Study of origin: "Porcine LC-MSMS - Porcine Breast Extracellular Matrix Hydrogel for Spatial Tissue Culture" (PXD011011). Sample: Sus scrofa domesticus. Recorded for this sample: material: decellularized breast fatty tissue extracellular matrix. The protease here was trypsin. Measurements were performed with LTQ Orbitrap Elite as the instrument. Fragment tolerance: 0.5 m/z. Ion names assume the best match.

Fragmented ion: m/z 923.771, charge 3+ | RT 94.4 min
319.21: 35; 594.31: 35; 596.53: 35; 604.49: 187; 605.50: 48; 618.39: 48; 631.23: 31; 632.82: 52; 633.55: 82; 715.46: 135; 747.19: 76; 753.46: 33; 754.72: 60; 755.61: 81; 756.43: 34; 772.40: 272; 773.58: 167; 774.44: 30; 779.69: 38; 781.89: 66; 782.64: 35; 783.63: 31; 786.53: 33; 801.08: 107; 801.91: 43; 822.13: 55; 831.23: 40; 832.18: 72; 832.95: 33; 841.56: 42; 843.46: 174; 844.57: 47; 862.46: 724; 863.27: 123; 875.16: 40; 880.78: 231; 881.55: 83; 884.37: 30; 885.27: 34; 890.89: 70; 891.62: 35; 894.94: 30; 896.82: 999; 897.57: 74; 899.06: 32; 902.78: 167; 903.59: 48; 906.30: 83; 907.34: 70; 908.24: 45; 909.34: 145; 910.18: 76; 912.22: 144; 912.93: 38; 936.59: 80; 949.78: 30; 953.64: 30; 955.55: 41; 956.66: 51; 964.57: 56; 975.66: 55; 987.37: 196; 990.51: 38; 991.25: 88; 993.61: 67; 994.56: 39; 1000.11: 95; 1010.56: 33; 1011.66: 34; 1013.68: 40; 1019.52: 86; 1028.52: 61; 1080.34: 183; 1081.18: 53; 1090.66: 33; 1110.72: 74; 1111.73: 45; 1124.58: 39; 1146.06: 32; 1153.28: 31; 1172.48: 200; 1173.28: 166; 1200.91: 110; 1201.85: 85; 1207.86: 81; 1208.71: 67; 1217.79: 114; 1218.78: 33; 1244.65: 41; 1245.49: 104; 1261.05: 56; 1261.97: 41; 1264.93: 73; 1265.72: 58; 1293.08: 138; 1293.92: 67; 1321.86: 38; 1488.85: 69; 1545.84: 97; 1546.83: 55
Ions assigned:
mz,ion
319.21,y3
594.31,b7-NH3
604.49,y13++
618.39,y6
715.46,y7
753.46,b16++
772.40,y8
773.58,y8 13C
801.08,y26+++
832.18,y18++
843.46,y9
844.57,y9 13C
862.46,y28+++
880.78,y19++
909.34,y20++
953.64,b10
956.66,y10
987.37,y21++
1010.56,b11
1013.68,y11
1080.34,y23++
1110.72,y12
1111.73,y12 13C
1172.48,y25++
1200.91,y26++
1207.86,y13
1208.71,y13 13C
1293.08,y28++
Plausible peptides:
1) QGPSGPSGERGPP(ox)GPMGPPGLAGPP(ox)GESGR	25%
2) QGPSGPSGERGPPGP(ox)MGPPGLAGPP(ox)GESGR	25%
3) QGPSGPSGERGPPGPM(ox)GPPGLAGPP(ox)GESGR	20%
The site of the modification is ambiguous.
Measured neutral mass: 2768.291 Da